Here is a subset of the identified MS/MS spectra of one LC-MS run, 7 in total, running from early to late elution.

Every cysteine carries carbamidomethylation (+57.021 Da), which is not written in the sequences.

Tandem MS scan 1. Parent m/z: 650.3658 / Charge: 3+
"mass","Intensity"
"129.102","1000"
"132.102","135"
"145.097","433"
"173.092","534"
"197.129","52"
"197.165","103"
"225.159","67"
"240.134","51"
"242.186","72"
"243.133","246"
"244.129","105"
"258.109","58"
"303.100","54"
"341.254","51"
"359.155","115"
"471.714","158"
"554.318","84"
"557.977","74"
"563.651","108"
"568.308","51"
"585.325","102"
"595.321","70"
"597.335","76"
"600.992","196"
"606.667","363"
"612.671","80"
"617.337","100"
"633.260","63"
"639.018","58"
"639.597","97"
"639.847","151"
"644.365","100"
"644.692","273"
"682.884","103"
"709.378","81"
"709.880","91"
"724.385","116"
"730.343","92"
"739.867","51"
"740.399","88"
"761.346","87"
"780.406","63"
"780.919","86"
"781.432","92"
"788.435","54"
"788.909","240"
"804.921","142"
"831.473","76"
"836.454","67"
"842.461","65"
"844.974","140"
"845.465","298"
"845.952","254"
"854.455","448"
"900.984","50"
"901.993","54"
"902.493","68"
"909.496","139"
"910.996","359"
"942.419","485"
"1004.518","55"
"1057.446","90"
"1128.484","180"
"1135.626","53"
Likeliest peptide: KLVEDTKHRPKENLEL (firm, 99%)
Mods: none | Explained intensity: 31% | Bonds covered: 10 of 15 | Taxon: Homo sapiens
Fragment annotation: 132.10 y1 | 225.16 b2-17 | 242.19 b2 | 243.13 y2-18 | 341.25 b3 | 554.32 b9^2+ | 585.33 b5 | 644.37 p-18^3+ | 644.69 p-17^3+ | 682.88 y11^2+ | 740.40 y12^2+ | 788.44 b13^2+ | 804.92 y13^2+ | 836.45 b14-17^2+ | 842.46 y7 | 844.97 b14^2+ | 854.46 y14^2+ | 900.98 b15-17^2+ | 901.99 y15-18^2+ | 902.49 y15-18^2+ iso1 | 909.50 b15^2+ | 911.00 y15^2+ | 1135.63 y9

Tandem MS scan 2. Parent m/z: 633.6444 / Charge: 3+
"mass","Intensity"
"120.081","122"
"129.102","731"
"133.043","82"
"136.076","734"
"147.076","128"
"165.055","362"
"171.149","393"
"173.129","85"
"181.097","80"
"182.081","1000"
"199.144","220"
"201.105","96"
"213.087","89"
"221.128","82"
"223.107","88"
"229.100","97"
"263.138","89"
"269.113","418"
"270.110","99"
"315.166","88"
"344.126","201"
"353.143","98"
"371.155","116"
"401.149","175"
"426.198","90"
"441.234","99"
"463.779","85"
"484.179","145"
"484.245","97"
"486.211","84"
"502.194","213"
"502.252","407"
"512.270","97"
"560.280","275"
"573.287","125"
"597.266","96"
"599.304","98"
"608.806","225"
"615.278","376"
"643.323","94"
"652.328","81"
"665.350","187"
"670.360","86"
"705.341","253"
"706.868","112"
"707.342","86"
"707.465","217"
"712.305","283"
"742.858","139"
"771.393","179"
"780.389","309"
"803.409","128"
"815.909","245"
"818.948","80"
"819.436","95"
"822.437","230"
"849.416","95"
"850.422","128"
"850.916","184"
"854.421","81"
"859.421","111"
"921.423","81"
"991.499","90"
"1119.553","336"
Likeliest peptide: VVTDPRADHQPLTEASY (firm, 99%)
Mods: none | Explained intensity: 46% | Bonds covered: 9 of 16
Fragment annotation: 136.08 imm. Y | 171.15 a2 | 182.08 y1 | 199.14 b2 | 213.09 int DP | 269.11 y2 | 441.23 int PLTE | 512.27 b5 | 560.28 b10^2+ | 599.30 int PLTEAS | 608.81 b11^2+ | 665.35 b12^2+ | 705.34 int PRADHQ | 706.87 b13-18^2+ | 742.86 y13^2+ | 771.39 b14-18^2+ | 815.91 b15^2+ | 850.42 b16-18^2+ | 850.92 b16-17^2+ | 859.42 b16^2+ | 991.50 b9 | 1119.55 b10

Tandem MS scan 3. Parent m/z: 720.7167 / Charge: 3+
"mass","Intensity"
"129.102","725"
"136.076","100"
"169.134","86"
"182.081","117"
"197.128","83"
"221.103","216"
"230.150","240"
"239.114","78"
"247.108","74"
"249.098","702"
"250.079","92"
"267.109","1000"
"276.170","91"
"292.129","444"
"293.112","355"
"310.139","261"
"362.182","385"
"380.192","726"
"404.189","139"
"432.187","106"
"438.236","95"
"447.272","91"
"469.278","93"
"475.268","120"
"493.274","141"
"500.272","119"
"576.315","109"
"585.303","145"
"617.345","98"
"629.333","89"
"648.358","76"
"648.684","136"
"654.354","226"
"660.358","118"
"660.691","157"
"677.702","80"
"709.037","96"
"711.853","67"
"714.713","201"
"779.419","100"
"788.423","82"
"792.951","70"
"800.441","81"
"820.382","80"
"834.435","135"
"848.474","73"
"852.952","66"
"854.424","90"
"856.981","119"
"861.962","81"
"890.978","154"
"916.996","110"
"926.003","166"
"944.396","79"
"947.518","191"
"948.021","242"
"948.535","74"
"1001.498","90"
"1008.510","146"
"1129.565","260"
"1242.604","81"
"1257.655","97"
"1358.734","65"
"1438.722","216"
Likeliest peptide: EHLITKPVLGKDEDFKQY (firm, 99%)
Mods: none | Explained intensity: 65% | Bonds covered: 11 of 17 | Taxon: Homo sapiens
Fragment annotation: 136.08 imm. Y | 169.13 int PV-28 | 182.08 y1 | 197.13 int PV | 230.15 int TK | 239.11 a2 | 249.10 b2-18 | 267.11 b2 | 276.17 int FK | 292.13 y2-18 | 293.11 y2-17 | 310.14 y2 | 362.18 b3-18 | 380.19 b3 | 438.24 y3 | 475.27 b4-18 | 493.27 b4 | 576.32 b5-18 | 585.30 y4 | 677.70 y17^3+ | 714.71 p-18^3+ | 779.42 b14-18^2+ | 788.42 b14^2+ | 834.44 y14^2+ | 852.95 b15-18^2+ | 861.96 b15^2+ | 890.98 y15^2+ | 917.00 b16-18^2+ | 926.00 b16^2+ | 944.40 y7 | 947.52 y16^2+ | 948.02 y16^2+ iso1 | 1242.60 y10 | 1438.72 y12

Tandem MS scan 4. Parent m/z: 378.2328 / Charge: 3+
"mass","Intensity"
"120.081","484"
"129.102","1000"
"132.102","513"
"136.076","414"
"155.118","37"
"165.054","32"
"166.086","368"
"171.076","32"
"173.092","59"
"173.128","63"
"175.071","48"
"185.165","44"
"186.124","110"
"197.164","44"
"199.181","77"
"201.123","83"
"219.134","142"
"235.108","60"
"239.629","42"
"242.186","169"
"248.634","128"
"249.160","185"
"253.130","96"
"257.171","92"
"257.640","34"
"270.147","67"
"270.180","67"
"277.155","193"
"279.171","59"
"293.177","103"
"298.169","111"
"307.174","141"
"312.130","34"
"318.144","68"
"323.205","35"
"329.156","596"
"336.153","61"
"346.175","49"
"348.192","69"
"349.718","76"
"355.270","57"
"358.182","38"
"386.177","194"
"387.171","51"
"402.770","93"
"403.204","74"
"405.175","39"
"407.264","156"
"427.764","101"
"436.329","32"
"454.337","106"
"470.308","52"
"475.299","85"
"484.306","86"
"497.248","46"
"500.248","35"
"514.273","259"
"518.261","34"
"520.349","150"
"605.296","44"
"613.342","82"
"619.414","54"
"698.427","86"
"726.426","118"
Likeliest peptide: RGDGKVIKLF (firm, 99%)
Mods: none | Explained intensity: 48% | Bonds covered: 7 of 9 | Taxon: Homo sapiens
Fragment annotation: 120.08 imm. F | 166.09 y1 | 186.12 int GK | 242.19 int IK | 248.63 b5-18^2+ | 257.64 b5^2+ | 279.17 y2 | 298.17 b6-18^2+ | 307.17 b6^2+ | 312.13 b3-17 | 329.16 b3 | 355.27 int IKL | 358.18 a4 | 386.18 b4 | 402.77 y7^2+ | 407.26 y3 | 427.76 b8^2+ | 454.34 int VIKL | 475.30 b9-18^2+ | 484.31 b9^2+ | 497.25 b5-17 | 514.27 b5 | 520.35 y4 | 613.34 b6 | 619.41 y5 | 698.43 a7 | 726.43 b7

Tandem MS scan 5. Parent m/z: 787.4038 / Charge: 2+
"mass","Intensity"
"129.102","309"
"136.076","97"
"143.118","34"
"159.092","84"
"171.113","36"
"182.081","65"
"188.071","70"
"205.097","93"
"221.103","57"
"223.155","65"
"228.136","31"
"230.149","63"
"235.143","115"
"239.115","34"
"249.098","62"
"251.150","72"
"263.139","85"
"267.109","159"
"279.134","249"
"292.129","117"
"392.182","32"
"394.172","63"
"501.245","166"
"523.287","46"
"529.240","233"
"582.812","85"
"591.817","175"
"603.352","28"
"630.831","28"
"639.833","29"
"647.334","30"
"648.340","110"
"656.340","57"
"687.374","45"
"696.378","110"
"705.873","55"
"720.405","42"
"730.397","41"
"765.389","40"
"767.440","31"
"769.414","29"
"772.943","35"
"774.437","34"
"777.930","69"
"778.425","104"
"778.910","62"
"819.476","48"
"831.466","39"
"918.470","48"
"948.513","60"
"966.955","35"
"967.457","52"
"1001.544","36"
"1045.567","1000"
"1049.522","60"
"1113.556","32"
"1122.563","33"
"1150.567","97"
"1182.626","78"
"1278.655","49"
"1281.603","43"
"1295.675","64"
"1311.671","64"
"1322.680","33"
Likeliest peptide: YVEHPEVARLTPY (firm, 99%)
Mods: none | Explained intensity: 61% | Bonds covered: 9 of 12 | Taxon: Homo sapiens
Fragment annotation: 136.08 imm. Y | 143.12 int VA-28 | 171.11 int VA | 182.08 y1 | 235.14 a2 | 239.12 int EH-28 | 249.10 int EH-18 | 263.14 b2 | 267.11 int EH | 279.13 y2 | 392.18 b3 | 501.25 a4 | 523.29 y9^2+ | 529.24 b4 | 582.81 y10-18^2+ | 591.82 y10^2+ | 639.83 b11-17^2+ | 647.33 y11-18^2+ | 648.34 b11^2+ | 656.34 y11^2+ | 705.87 y12^2+ | 720.41 y6 | 819.48 y7 | 948.51 y8 | 1045.57 y9 | 1182.63 y10 | 1278.66 b11-17 | 1295.68 b11 | 1311.67 y11

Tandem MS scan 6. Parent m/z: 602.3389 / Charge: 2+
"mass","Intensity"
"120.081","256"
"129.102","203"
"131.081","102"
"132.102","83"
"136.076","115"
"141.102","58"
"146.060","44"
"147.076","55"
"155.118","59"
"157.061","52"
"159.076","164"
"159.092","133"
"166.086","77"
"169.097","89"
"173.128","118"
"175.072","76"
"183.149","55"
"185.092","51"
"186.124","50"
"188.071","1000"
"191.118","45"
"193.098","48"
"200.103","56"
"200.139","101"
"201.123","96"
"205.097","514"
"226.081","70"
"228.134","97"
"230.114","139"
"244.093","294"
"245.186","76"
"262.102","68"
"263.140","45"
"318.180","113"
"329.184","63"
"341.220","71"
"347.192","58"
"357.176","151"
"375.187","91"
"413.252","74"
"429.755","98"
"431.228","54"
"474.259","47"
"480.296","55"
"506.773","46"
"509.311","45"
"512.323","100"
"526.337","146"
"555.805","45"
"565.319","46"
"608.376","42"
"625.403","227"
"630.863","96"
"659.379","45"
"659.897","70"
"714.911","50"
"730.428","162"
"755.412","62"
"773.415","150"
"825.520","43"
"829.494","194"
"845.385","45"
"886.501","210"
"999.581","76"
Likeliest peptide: SSSIVGKNLLW (firm, 99%)
Mods: none | Explained intensity: 37% | Bonds covered: 8 of 10 | Taxon: Homo sapiens
Fragment annotation: 147.08 a2 | 157.06 b2-18 | 159.09 imm. W | 175.07 b2 | 205.10 y1 | 244.09 b3-18 | 262.10 b3 | 318.18 y2 | 341.22 int NLL | 347.19 a4 | 357.18 b4-18 | 375.19 b4 | 413.25 y3-18 | 474.26 b5 | 659.38 b7 | 730.43 y6 | 755.41 b8-18 | 773.42 b8 | 829.49 y7 | 886.50 b9 | 999.58 b10

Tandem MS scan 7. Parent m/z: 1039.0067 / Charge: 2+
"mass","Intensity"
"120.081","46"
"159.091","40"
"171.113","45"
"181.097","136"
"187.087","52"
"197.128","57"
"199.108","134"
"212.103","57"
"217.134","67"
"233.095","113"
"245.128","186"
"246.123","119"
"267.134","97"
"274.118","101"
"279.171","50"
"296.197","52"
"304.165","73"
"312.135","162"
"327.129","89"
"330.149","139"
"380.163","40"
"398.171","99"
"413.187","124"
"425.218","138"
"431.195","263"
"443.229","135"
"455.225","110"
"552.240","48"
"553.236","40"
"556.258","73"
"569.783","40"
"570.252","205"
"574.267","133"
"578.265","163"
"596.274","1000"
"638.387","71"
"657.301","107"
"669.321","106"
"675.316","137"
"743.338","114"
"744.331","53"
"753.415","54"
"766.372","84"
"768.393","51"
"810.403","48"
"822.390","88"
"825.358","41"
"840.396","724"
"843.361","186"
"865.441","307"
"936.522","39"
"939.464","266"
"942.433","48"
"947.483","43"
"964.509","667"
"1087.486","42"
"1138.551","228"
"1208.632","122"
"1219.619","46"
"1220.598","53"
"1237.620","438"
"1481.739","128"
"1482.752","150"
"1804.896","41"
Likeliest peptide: SWPNDKDPVVVPFPTMTF (good, 90%)
Mods: none | Explained intensity: 72% | Bonds covered: 8 of 17 | Taxon: Homo sapiens
Fragment annotation: 120.08 imm. F | 159.09 imm. W | 171.11 int PT-28 | 181.10 int PT-18 | 197.13 int PV | 199.11 int PT | 212.10 int PN | 217.13 int PF-28 | 233.10 int TM | 245.13 int PF | 246.12 a2 | 267.13 y2 | 274.12 b2 | 296.20 int PVV | 312.14 int PTM-18 | 327.13 int PND | 330.15 int PTM | 380.16 y3-18 | 398.17 y3 | 431.20 int PTMT | 443.23 int PFPT | 455.23 int PNDK | 569.78 b10^2+ | 570.25 int PNDKD | 574.27 int PFPTM | 578.27 y5-18 | 596.27 y5 | 675.32 int PFPTMT | 743.34 y6 | 822.39 y7-18 | 825.36 b7-18 | 840.40 y7 | 843.36 b7 | 939.46 y8 | 1138.55 b10 | 1219.62 b11-18 | 1220.60 b11-17 | 1237.62 b11 | 1481.74 b13 | 1482.75 b13 iso1

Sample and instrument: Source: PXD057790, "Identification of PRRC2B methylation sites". The sample under study is from Homo sapiens. Sample conditions: strain: HEK 293T; extract: chymotrypsin digest. Digestion enzyme: chymotrypsin. Setup: Q Exactive, HCD.